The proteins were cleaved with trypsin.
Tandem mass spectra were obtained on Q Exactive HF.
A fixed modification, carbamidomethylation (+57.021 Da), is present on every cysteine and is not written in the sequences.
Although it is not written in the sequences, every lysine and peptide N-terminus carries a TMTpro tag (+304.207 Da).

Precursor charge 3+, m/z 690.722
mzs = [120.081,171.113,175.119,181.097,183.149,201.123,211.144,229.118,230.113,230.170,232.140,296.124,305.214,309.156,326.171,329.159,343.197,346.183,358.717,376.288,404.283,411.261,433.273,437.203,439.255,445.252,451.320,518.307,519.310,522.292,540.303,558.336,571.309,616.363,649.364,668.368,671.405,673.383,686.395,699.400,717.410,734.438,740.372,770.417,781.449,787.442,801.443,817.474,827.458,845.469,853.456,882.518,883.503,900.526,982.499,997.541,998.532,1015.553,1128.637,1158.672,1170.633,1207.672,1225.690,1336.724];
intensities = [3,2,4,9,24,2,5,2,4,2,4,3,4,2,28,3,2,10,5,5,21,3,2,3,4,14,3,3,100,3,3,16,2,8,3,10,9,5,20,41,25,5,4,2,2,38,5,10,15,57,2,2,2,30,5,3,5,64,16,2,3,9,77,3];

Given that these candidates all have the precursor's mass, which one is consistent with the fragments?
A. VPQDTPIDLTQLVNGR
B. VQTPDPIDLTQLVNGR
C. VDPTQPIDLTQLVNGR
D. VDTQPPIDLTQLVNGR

The answer is C.

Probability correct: 0.99
Explained peaks: 175.119 y1, 183.149 internal-PI-CO, 201.123 internal-ID-CO, 211.144 internal-PI, 229.118 internal-ID, 230.113 internal-TQ, 232.140 y2, 305.214 tag ion, 326.171 internal-PID, 329.159 y3-NH3, 343.197 internal-LTQ, 346.183 y3, 376.288 a1, 404.283 b1, 439.255 internal-PIDL, 445.252 y4, 519.310 b2, 540.303 internal-PIDLT, 558.336 y5, 616.363 b3, 668.368 y12-H2O(2+), 686.395 y6, 699.400 b4-H2O, 717.410 b4, 770.417 y7-NH3, 787.442 y7, 817.474 a5, 827.458 b5-H2O, 845.469 b5, 882.518 y8-H2O, 883.503 y8-NH3, 900.526 y8, 997.541 y9-H2O, 998.532 y9-NH3, 1015.553 y9, 1128.637 y10, 1170.633 b8, 1207.672 y11-H2O, 1225.690 y11, 1336.724 y12-NH3